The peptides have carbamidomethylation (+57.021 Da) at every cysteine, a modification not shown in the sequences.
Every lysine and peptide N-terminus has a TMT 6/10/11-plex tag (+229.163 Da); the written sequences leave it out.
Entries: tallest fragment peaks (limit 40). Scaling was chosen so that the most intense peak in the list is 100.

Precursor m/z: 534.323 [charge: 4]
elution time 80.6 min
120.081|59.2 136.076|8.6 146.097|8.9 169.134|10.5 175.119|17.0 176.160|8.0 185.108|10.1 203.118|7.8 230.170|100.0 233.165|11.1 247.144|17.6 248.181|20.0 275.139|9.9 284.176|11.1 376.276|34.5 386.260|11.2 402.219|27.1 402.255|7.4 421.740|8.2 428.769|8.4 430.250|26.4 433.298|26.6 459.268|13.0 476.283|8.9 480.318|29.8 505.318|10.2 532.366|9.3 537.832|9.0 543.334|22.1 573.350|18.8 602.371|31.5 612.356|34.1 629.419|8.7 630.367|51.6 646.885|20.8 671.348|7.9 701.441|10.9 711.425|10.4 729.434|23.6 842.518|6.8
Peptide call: AELSVIFADKPEK
Posterior probability: 99%
Formula: C90[13C]12H167N18[15N]3O27
Intensity explained: 65%
Backbone bonds with an ion: 11 of 12
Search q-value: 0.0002
Taxon: Mus musculus
Measured neutral mass: 2133.263 Da
Order not fixed by the main ion series: A1-E2
Peaks accounted for: imm(F) 120.081, cleaved tag 230.170, y1 376.276, a2 402.255, b2 430.250, y4^2+ 480.318, y2 505.318, y5^2+ 537.832, b3 543.334, y6^2+ 573.350, y3 602.371, b4-H2O 612.356, b4 630.367, y7^2+ 646.885, a5 701.441, b5-H2O 711.425, b5 729.434, b6 842.518

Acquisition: Sample origin: Mus musculus. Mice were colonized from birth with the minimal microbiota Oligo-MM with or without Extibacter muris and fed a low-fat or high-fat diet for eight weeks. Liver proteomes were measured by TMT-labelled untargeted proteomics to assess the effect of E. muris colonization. The sample: material: liver. Proteins were proteolysed with trypsin. These spectra were measured on Q Exactive HF.